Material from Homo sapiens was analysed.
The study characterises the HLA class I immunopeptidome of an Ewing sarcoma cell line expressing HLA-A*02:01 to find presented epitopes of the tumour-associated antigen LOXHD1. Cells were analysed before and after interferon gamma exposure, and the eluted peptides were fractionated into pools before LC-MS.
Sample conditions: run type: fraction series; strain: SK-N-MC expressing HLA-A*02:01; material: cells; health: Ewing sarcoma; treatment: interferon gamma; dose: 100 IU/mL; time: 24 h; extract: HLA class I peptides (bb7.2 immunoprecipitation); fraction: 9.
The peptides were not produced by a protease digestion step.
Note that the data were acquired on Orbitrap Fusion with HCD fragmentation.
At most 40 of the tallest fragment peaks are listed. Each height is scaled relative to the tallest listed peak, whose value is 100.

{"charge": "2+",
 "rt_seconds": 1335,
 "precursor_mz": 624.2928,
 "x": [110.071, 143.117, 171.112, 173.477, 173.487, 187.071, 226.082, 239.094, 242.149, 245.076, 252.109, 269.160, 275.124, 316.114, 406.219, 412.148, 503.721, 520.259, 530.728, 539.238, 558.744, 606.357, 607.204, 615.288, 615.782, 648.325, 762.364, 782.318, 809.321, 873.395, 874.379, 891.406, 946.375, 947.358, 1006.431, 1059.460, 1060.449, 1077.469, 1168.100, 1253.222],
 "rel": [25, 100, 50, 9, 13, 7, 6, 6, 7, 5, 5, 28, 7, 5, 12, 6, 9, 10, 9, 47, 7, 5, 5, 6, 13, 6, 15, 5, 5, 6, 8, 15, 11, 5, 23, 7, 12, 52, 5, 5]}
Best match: AVADENQNHHL (99%)
Intensity explained: 86%; Cleavages seen: 9 of 10; Residues whose order the peaks leave open: A1-V2
Matched peaks: immonium H (110.071), a(2) (143.117), b(2) (171.112), int(AD) (187.071), b(3) (242.149), int(DE) (245.076), int(NH) (252.109), y(2) (269.160), int(HH) (275.124), int(ADE) (316.114), y(3) (406.219), y(8)++ (503.721), y(4) (520.259), y(9)-NH3++ (530.728), y(9)++ (539.238), b(10)++ (558.744), parent-H2O++ (615.288), parent-NH3++ (615.782), y(5) (648.325), y(6) (762.364), y(7)-H2O (873.395), y(7)-NH3 (874.379), y(7) (891.406), y(8) (1006.431), y(9)-H2O (1059.460), y(9)-NH3 (1060.449), y(9) (1077.469)